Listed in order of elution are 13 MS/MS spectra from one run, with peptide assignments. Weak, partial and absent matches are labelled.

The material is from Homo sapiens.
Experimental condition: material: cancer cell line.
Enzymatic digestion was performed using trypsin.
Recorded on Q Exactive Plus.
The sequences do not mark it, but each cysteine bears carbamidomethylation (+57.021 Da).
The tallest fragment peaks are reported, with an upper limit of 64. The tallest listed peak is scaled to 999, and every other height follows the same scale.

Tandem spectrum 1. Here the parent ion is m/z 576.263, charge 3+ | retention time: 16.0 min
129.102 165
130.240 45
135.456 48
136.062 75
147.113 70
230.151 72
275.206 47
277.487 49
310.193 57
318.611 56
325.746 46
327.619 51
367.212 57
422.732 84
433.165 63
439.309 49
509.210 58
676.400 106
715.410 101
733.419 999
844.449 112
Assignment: ASS(ph)HSSQTQGGGSVTKK
Certainty: 0.20
Also possible: ASSHS(ph)SQTQGGGSVTKK [0.20]; AS(ph)SHSSQTQGGGSVTKK [0.20]; ASSHSS(ph)QTQGGGSVTKK [0.20]
Fragment ions (first sequence):
y1-H2O	129.102
y1	147.113
TK internal	230.151
y2	275.206
y6++	310.193
y8++	367.212
y9-NH3++	422.732
y7	676.400
y8-H2O	715.410
y8	733.419
y9-NH3	844.449

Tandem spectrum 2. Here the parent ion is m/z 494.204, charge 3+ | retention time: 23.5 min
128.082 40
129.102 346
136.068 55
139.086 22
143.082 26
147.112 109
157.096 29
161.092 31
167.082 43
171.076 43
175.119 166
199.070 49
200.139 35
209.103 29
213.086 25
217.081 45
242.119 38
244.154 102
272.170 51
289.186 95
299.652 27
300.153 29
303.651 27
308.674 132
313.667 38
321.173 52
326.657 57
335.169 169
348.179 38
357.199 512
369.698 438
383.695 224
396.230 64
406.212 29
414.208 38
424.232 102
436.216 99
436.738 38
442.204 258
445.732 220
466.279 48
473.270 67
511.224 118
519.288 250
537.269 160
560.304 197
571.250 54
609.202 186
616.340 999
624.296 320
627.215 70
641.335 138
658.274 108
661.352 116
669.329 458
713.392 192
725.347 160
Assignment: S(ph)RSESETSTM(ox)AAK
Certainty: 0.50
Also possible: SRS(ph)ESETSTM(ox)AAK [0.45]
Fragment ions (first sequence):
y1-H2O	129.102
y1	147.112
y2-H2O	200.139
y3	289.186
y6-H2O++	303.651
y4	436.216
b4-H3PO4	442.204
y5-CH4SO	473.270
y5	537.269
y6-CH4SO	560.304
b5-H2O	609.202
y6	624.296
b5	627.215
b6-H3PO4	658.274
y7-CH4SO	661.352
y7	725.347

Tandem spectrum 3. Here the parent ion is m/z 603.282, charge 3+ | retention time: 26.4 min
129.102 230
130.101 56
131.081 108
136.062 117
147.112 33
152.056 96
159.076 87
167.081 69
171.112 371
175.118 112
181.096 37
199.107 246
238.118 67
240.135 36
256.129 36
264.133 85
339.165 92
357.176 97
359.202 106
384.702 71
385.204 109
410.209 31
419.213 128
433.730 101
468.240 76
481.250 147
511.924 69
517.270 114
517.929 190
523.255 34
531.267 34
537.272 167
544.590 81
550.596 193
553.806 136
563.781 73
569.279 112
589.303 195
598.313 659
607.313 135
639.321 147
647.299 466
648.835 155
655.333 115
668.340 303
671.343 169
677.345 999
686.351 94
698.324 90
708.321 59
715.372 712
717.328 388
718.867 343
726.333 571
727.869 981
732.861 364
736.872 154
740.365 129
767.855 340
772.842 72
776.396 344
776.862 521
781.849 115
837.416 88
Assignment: ASPTGTPSRAS(ph)PTGTPSR
Certainty: 0.90
Also possible: ASPTGTPS(ph)RASPTGTPSR [0.10]
Cleavages seen: 8 of 17
Fragment ions (first sequence):
a2	131.081
b2	159.076
PT-CO internal	171.112
y1	175.118
PT-H2O internal	181.096
PT internal	199.107
b3-H2O	238.118
b3	256.129
b4-H2O	339.165
b4	357.176
y3	359.202
b9-H2O++	419.213
y5	517.270
y16+++	550.596
y12-H3PO4++	598.313
y12++	647.299
y13-H3PO4++	648.835
y14-H3PO4++	677.345
y7	715.372
y14-H2O++	717.328
y14++	726.333
y15-H3PO4++	727.869
y15-H2O++	767.855
y16-H3PO4++	776.396
y15++	776.862
b9-H2O	837.416

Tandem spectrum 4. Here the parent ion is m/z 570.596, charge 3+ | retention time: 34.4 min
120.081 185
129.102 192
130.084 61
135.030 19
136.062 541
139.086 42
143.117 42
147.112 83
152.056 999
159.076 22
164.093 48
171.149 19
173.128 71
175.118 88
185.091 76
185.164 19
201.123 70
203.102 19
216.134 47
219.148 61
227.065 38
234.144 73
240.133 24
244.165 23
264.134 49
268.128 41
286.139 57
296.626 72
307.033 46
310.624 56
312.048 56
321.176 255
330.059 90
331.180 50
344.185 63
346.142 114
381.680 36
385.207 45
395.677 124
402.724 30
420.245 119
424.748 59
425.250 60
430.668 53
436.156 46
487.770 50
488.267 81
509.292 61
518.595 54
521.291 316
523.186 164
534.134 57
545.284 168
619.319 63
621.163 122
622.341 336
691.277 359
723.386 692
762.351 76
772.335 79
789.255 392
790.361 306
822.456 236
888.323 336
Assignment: S(ph)DNHSPAVVTTTVSSK
Certainty: 0.75
Also possible: SDNHS(ph)PAVVTTTVSSK [0.25]
Fragment ions (first sequence):
y1-H2O	129.102
y1-NH3	130.084
y1	147.112
VT-CO internal	173.128
SP internal	185.091
VT internal	201.123
TT internal	203.102
y2-H2O	216.134
y2	234.144
b6-H3PO4++	310.624
y3	321.176
b7-H3PO4++	346.142
b8-H3PO4++	395.677
y8-H2O++	402.724
y4	420.245
b4-H3PO4	436.156
y10-NH3++	488.267
y5	521.291
b5-H3PO4	523.186
b4	534.134
b5	621.163
y6	622.341
b7-H3PO4	691.277
y7	723.386
b7	789.255
y8	822.456
b8	888.323

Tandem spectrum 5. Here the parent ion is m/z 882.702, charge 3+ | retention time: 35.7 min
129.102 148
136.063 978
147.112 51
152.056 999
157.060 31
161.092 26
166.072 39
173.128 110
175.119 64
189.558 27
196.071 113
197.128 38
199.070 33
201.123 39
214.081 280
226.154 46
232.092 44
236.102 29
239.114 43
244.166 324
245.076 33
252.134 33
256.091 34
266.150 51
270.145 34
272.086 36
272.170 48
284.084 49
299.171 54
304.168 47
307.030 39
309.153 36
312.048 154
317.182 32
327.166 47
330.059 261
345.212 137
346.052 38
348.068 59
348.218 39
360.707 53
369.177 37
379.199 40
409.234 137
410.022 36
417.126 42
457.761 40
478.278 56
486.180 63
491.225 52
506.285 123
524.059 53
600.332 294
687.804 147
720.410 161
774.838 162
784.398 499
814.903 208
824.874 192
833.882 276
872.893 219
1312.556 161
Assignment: GSSLSSESS(ph)PVSSPATNHSS(ph)PASTPK
Certainty: 0.25
Also possible: GSSLSS(ph)ESSPVSSPATNHSS(ph)PASTPK [0.15]; GSSLS(ph)SESSPVSSPATNHSS(ph)PASTPK [0.15]; GSSLSSES(ph)SPVSSPATNHSS(ph)PASTPK [0.10]
Fragment ions (first sequence):
y1-H2O	129.102
y1	147.112
b3-H2O	214.081
y2-H2O	226.154
b3	232.092
y2	244.166
PAT-H2O internal	252.134
PAT internal	270.145
b4-H2O	327.166
y3	345.212
y6	600.332
y13++	687.804
y15++	774.838
y17++	872.893

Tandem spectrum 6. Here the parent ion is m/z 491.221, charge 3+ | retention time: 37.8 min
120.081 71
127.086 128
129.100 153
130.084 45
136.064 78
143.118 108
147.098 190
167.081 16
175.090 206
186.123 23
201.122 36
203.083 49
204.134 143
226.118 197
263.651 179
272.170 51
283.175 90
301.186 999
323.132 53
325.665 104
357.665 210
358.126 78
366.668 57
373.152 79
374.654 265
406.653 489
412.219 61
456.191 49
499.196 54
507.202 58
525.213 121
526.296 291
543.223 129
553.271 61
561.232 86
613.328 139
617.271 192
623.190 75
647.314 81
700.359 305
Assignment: AMS(ph)TTSISSPQPGK
Certainty: 0.40
Also possible: AMSTTS(ph)ISSPQPGK [0.25]; AMST(ph)TSISSPQPGK [0.20]; AMSTT(ph)SISSPQPGK [0.15]
Fragment ions (first sequence):
y1-H2O	129.100
y1-NH3	130.084
a2	175.090
y2-H2O	186.123
SI internal	201.122
b2	203.083
y2	204.134
PQ internal	226.118
y5++	263.651
y3-H2O	283.175
y3	301.186
b4-H3PO4	373.152
y4-NH3	412.219
y5	526.296
b6-H3PO4	561.232
y6	613.328
y7	700.359

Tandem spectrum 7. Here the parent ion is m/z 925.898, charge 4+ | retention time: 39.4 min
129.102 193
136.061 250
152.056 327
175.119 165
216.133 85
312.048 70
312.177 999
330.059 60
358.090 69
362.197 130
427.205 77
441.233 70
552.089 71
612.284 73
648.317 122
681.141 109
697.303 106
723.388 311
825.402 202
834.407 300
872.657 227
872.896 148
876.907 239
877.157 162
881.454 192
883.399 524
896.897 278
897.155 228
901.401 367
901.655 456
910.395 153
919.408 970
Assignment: KSS(ph)FNVSDVARPEAAGS(ph)PPEEGGCTEGTPAKDHR
Certainty: 0.30
Also possible: KSSFNVS(ph)DVARPEAAGS(ph)PPEEGGCTEGTPAKDHR [0.20]
Fragment ions (first sequence):
y1	175.119
b2	216.133
y2	312.177
y6++	362.197
y3	427.205
y8++	441.233
y6	723.388
y8	881.454
b17-H3PO4++	883.399
p-H3PO4++++	901.401
p-H3PO4++++ isotope	901.655
y17-H2O++	910.395
y17++	919.408

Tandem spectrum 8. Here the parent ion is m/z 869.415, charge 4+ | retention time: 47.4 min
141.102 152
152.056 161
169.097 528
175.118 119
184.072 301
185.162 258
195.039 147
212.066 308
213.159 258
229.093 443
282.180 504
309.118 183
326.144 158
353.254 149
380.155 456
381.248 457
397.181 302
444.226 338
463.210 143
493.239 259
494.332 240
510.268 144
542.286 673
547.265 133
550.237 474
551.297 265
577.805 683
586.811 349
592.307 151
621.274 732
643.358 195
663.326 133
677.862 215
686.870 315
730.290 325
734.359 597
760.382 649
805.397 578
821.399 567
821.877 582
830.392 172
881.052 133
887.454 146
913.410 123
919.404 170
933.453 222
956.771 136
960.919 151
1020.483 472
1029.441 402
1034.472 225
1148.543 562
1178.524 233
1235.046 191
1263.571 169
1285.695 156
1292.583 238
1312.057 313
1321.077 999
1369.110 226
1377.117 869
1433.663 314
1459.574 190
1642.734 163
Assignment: AQHLHTQALTALSPSTSGLTPTSSCS(ph)PPSSTSGK
Certainty: 0.35
Also possible: AQHLHTQALTALSPSTSGLTPTSS(ph)CSPPSSTSGK [0.10]; AQHLHTQALTALSPSTSGLTPTS(ph)SCSPPSSTSGK [0.10]
Fragment ions (first sequence):
b8++	444.226
b10-H2O++	542.286
b10++	551.297
b11-H2O++	577.805
b11++	586.811
b12++	643.358
y7	663.326
b13-H2O++	677.862
b13++	686.870
y14++	730.290
y8	760.382
b8	887.454
y24-H2O++	1178.524
b12	1285.695
y14	1459.574

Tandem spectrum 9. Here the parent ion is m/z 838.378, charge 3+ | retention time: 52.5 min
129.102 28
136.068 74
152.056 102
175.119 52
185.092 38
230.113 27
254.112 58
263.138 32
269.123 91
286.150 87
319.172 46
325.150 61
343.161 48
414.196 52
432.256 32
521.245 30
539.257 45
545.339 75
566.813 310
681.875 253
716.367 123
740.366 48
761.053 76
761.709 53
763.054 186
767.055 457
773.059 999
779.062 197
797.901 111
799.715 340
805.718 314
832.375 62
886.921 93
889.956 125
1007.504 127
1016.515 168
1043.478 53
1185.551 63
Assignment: ERPSS(ph)AIYPSDSFRQS(ph)LLGSR
Certainty: 0.35
Also possible: ERPSS(ph)AIYPSDS(ph)FRQSLLGSR [0.30]; ERPS(ph)SAIYPSDSFRQS(ph)LLGSR [0.10]; ERPS(ph)SAIYPSDS(ph)FRQSLLGSR [0.10]
Fragment ions (first sequence):
y1	175.119
b2-NH3	269.123
b2	286.150
y3	319.172
y4	432.256
b5-H3PO4	539.257
y5	545.339
y10-H3PO4++	566.813
y13-H3PO4++	716.367
y14-H3PO4++	797.901
p-H3PO4+++	805.718
p-H2O+++	832.375
y16-H3PO4++	889.956
b11-H3PO4	1185.551

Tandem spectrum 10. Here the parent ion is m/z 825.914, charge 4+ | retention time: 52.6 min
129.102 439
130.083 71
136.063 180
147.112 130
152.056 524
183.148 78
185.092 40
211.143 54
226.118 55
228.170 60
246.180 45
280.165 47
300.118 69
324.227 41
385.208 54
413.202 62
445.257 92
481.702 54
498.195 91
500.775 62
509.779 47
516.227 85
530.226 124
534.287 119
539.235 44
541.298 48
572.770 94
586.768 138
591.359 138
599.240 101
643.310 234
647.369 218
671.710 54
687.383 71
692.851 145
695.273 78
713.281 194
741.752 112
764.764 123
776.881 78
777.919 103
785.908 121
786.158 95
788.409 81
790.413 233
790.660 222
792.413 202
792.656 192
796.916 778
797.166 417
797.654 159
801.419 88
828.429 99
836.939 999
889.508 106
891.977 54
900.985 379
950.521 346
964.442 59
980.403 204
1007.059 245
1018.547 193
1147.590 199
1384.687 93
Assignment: TGSDHTNPTS(ph)PLLVKPSDLLEENKINSSVK
Certainty: 0.85
Also possible: TGSDHTNPT(ph)SPLLVKPSDLLEENKINSSVK [0.15]
Cleavages seen: 17 of 29
Fragment ions (first sequence):
y1-H2O	129.102
y1	147.112
PL-CO internal	183.148
PS internal	185.092
PL internal	211.143
y2-H2O	228.170
y2	246.180
PSD internal	300.118
PLL internal	324.227
PSDL internal	413.202
y8++	445.257
b5	498.195
y9-H2O++	500.775
y9++	509.779
y5	534.287
b11-H3PO4++	539.235
b6	599.240
y6	647.369
y18+++	671.710
y12++	687.383
b7-H2O	695.273
b7	713.281
y20+++	741.752
y14++	788.409
p-H3PO4++++	801.419
y15-NH3++	828.429
y15++	836.939
y8	889.508
y16-H2O++	891.977
y16++	900.985
y17++	950.521
b18++	964.442
b10-H3PO4	980.403
y18++	1007.059
y9	1018.547
y10	1147.590

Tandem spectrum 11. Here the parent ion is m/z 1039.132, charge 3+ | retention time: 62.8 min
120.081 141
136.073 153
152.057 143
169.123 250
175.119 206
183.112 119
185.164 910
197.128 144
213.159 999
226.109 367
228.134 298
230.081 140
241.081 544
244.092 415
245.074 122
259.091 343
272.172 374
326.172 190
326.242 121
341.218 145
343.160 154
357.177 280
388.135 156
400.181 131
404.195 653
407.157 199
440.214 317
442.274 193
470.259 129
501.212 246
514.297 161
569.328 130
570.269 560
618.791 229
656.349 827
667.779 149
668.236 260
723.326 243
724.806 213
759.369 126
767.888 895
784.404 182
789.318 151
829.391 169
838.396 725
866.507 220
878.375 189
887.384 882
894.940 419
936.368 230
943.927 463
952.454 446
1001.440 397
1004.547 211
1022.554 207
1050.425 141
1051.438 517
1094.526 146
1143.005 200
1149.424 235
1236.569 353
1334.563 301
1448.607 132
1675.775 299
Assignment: VLLNEYNGIDLPVENPADGTRS(ph)PS(ph)PCK
Certainty: 0.85
Also possible: VLLNEYNGIDLPVENPADGT(ph)RSPS(ph)PCK [0.05]
Cleavages seen: 6 of 26
Fragment ions (first sequence):
imm. Y	136.073
a2	185.164
b2	213.159
ADG internal	244.092
DLP internal	326.172
b3	326.242
LLN internal	341.218
VEN internal	343.160
LNE internal	357.177
NGID internal	400.181
y3	404.195
NEY internal	407.157
PVEN internal	440.214
LLNE internal	470.259
b5	569.328
y5-H3PO4	570.269
y12-H3PO4++	667.779
y13-H3PO4++	724.806
y14-H3PO4++	789.318
y16-H3PO4++	887.384
y16++	936.368
y17-H3PO4++	943.927
y18-H3PO4++	1001.440
y18++	1050.425
y9-H3PO4	1051.438
y12-H3PO4	1334.563
y13-H3PO4	1448.607

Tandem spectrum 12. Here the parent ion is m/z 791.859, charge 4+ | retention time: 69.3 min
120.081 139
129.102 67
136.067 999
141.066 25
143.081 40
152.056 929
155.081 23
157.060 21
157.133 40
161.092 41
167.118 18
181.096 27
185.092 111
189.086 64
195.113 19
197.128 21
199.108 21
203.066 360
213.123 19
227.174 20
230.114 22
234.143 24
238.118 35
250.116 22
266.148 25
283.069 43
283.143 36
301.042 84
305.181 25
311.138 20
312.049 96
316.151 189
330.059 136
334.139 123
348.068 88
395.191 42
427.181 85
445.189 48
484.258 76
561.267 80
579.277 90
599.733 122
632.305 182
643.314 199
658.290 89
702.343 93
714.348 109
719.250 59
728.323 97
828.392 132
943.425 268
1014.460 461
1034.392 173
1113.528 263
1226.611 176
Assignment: TT(ph)PPEAAQNGQS(ph)PMAALILVADNAGGSHASK
Certainty: 0.80
Also possible: T(ph)TPPEAAQNGQS(ph)PMAALILVADNAGGSHASK [0.10]
Fragment ions (first sequence):
y1-H2O	129.102
b2-H3PO4	185.092
y2	234.143
b2	283.069
y3	305.181
PPEA internal	395.191
PMAAL internal	484.258
b6-H3PO4	579.277
y7	643.314
y8	714.348
y9	828.392
y10	943.425
y11	1014.460
y12	1113.528
y13	1226.611

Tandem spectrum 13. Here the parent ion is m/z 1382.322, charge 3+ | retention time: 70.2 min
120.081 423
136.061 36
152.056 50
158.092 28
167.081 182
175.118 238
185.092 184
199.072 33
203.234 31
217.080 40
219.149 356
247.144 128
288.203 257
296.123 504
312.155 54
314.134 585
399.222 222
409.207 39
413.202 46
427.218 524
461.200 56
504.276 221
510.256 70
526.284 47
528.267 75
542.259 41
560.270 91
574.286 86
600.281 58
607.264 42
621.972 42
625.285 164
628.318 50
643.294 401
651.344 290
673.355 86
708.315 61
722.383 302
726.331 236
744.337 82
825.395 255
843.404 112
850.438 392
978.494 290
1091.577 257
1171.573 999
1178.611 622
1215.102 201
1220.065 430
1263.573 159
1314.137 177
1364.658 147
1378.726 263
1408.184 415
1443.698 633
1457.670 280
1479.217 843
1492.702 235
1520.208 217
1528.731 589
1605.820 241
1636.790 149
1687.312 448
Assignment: VFPSEITDTVAASTAQSPGMNLSHSAS(ph)SLSLQQAFSELR
Certainty: 0.65
Also possible: VFPSEITDTVAASTAQSPGMNLSHS(ph)ASSLSLQQAFSELR [0.25]
Fragment ions (first sequence):
imm. F	120.081
y1-NH3	158.092
PS-H2O internal	167.081
y1	175.118
PS internal	185.092
SE-H2O internal	199.072
SE internal	217.080
a2	219.149
b2	247.144
y2	288.203
PSE-H2O internal	296.123
PSE internal	314.134
PSEI internal	427.218
FPSE internal	461.200
y4	504.276
PSEIT internal	528.267
b5-H2O	542.259
b5	560.270
PGMNLS internal	600.281
PSEITD internal	643.294
y5	651.344
b6	673.355
y6	722.383
y15-H2O++	843.404
y7	850.438
y8	978.494
y9	1091.577
y22-H3PO4++	1171.573
y10	1178.611
y23-H3PO4++	1215.102
y12	1378.726
y27++	1457.670
y29-NH3++	1520.208
y15-H3PO4	1605.820